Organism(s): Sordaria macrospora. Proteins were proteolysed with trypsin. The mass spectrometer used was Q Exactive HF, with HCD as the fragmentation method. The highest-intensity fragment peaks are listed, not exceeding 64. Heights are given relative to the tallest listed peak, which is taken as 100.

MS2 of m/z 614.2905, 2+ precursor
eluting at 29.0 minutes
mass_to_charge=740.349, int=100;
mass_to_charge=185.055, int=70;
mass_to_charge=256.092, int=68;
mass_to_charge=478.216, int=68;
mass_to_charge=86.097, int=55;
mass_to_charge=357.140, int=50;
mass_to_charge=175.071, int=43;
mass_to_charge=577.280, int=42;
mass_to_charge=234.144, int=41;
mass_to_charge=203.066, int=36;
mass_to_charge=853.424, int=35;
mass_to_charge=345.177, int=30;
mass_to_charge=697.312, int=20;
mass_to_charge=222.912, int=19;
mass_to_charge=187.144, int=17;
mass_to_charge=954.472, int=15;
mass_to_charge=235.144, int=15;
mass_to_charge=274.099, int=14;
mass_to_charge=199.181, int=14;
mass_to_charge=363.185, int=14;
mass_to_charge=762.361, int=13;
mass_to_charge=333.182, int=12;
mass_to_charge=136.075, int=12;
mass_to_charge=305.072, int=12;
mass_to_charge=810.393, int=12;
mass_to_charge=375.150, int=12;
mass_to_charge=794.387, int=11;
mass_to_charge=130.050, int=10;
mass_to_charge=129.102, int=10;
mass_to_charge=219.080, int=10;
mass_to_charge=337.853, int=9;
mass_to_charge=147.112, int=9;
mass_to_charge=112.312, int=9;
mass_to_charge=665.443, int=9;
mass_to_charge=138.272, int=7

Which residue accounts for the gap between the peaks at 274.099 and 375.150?
The difference is 101.051, which corresponds to threonine (T), residue mass 101.048.

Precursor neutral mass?
Result 1226.566 Da; calc: (m/z − 1.00728) × 2.

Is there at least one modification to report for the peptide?
The answer is no.

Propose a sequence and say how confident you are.
DSATLYVDESK 0.99

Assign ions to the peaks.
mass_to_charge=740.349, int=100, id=y6;
mass_to_charge=185.055, int=70, id=b2-H2O;
mass_to_charge=256.092, int=68, id=b3-H2O;
mass_to_charge=478.216, int=68, id=y4;
mass_to_charge=86.097, int=55, id=L/I immonium;
mass_to_charge=357.140, int=50, id=b4-H2O;
mass_to_charge=175.071, int=43, id=a2;
mass_to_charge=577.280, int=42, id=y5;
mass_to_charge=234.144, int=41, id=y2;
mass_to_charge=203.066, int=36, id=b2;
mass_to_charge=853.424, int=35, id=y7;
mass_to_charge=345.177, int=30, id=y3-H2O;
mass_to_charge=697.312, int=20, id=unknown;
mass_to_charge=222.912, int=19, id=unknown;
mass_to_charge=187.144, int=17, id=unknown;
mass_to_charge=954.472, int=15, id=y8;
mass_to_charge=235.144, int=15, id=unknown;
mass_to_charge=274.099, int=14, id=b3;
mass_to_charge=199.181, int=14, id=unknown;
mass_to_charge=363.185, int=14, id=y3;
mass_to_charge=762.361, int=13, id=unknown;
mass_to_charge=333.182, int=12, id=unknown;
mass_to_charge=136.075, int=12, id=Y immonium;
mass_to_charge=305.072, int=12, id=unknown;
mass_to_charge=810.393, int=12, id=unknown;
mass_to_charge=375.150, int=12, id=b4;
mass_to_charge=794.387, int=11, id=unknown;
mass_to_charge=130.050, int=10, id=unknown;
mass_to_charge=129.102, int=10, id=y1-H2O;
mass_to_charge=219.080, int=10, id=unknown;
mass_to_charge=337.853, int=9, id=unknown;
mass_to_charge=147.112, int=9, id=y1;
mass_to_charge=112.312, int=9, id=unknown;
mass_to_charge=665.443, int=9, id=unknown;
mass_to_charge=138.272, int=7, id=unknown

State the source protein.
Probable Xaa-Pro aminopeptidase P (SMACR_08089, A0A8S8ZKU6), residues 298 to 308.

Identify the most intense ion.
m/z 740.349 is labelled y6, which refers to the last 6 residues (YVDESK), charge 1+.